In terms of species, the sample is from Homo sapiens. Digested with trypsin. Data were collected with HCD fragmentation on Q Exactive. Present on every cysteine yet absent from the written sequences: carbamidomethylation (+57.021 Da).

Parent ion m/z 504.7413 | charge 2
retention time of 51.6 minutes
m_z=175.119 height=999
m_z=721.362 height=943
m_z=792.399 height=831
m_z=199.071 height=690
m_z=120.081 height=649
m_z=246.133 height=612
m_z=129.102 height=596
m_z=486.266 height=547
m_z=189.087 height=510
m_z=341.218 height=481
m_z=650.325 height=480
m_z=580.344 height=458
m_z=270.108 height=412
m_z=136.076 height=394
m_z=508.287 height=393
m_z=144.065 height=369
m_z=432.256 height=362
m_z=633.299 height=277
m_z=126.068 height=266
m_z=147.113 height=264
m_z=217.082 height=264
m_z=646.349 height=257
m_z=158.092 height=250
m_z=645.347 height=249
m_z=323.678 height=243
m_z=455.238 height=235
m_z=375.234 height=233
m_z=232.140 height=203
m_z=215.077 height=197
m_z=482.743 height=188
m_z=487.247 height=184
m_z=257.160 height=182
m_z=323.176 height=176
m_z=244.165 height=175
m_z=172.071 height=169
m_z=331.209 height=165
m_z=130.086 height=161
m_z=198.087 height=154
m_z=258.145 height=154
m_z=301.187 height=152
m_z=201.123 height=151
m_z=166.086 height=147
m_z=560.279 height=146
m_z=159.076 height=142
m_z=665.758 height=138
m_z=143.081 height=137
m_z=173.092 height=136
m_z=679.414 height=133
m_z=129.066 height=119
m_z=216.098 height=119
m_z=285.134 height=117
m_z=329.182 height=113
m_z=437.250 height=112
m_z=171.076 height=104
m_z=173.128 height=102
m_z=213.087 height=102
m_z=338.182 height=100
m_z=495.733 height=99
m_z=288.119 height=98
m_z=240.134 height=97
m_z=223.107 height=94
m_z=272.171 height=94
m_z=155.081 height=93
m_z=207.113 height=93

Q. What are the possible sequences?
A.
* DTAAW(diox)TVGR (prob. 90%)

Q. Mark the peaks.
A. 158.092 = y1-NH3, 175.119 = y1, 189.087 = a2, 199.071 = b2-H2O, 217.082 = b2, 232.140 = y2, 240.134 = int TVG-H2O, 258.145 = int TVG, 270.108 = b3-H2O, 288.119 = b3, 331.209 = y3, 432.256 = y4, 495.733 = precursor-H2O 2+, 633.299 = y5-NH3, 650.325 = y5, 721.362 = y6, 792.399 = y7